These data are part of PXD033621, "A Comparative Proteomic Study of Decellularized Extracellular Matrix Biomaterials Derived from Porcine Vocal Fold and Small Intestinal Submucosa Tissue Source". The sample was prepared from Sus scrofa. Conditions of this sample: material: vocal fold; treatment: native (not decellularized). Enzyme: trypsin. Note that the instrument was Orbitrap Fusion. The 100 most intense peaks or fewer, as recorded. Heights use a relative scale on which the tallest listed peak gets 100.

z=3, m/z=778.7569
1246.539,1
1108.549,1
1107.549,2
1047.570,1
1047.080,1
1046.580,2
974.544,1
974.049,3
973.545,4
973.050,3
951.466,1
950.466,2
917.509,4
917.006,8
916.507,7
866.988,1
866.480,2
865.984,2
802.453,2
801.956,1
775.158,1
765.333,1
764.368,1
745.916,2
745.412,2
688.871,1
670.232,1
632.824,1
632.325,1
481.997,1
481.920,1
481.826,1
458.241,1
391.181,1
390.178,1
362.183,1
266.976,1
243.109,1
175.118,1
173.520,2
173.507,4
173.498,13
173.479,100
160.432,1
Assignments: 175.118 -> y1, 243.109 -> b3, 362.183 -> a4, 390.178 -> b4, 632.325 -> y12^2, 632.824 -> y12^2 M+1, 688.871 -> y13^2, 745.412 -> y14^2, 745.916 -> y14^2 M+1, 801.956 -> y15^2, 802.453 -> y15^2 M+1, 865.984 -> y16^2, 866.480 -> y16^2 M+1, 866.988 -> y16^2 M+2, 916.507 -> y17^2, 917.006 -> y17^2 M+1, 917.509 -> y17^2 M+2, 973.050 -> y18^2, 973.545 -> y18^2 M+1, 974.049 -> y18^2 M+2, 974.544 -> y18^2 M+3, 1046.580 -> y19^2, 1047.080 -> y19^2 M+1, 1107.549 -> y11, 1108.549 -> y11 M+1
Top candidate: GANFITQILLRPGASDLTGSFR [0.90]
Chemical formula: C104H168N30O31; Theoretical neutral mass: 2333.2492 Da; Intensity explained: 29%; Cleavages seen: 10 of 21; Neutral mass: 2333.249 Da; Order not shown by the fragments: G1-N3, P12-F21